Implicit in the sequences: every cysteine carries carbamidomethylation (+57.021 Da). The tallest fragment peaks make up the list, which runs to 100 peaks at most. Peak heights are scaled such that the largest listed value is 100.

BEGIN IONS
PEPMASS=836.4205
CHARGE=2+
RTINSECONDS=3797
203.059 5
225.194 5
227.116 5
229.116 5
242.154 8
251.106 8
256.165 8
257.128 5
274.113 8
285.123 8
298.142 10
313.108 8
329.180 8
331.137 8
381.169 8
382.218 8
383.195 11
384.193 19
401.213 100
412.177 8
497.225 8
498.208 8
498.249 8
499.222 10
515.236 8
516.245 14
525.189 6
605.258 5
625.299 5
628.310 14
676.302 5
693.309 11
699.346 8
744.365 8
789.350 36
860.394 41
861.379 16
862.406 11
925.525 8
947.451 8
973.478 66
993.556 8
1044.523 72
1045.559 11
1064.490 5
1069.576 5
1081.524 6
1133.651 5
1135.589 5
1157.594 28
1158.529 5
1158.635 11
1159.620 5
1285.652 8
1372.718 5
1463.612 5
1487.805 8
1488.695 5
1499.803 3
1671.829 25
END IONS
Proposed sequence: ALDSQLALAICDPER
Posterior probability: 0.99
Other candidates: none
PTMs: only the fixed ones | Molecular formula: C70H118N20O25S | Theoretical neutral mass: 1670.8298 Da | Mass error: -2.0 ppm | Cleavages seen: 9 of 14 | Stretches of unproven order: A1-L2, D3-S4, I10-C11, P13-R15
What each peak is:
401.213 → y3
1044.523 → y9
973.478 → y8
860.394 → y7
789.350 → y6
1157.594 → y10
1671.829 → parent
384.193 → y3-NH3
516.245 → y4
499.222 → y4-NH3
1285.652 → y11
256.165 → int(ALA)
329.180 → int(SQL)
515.236 → b5
744.365 → y13++
229.116 → int(LD)

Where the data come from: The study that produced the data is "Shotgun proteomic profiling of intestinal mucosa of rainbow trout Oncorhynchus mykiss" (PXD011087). The origin of the sample is Oncorhynchus mykiss. Digested with trypsin. The peptides were measured on TripleTOF 5600.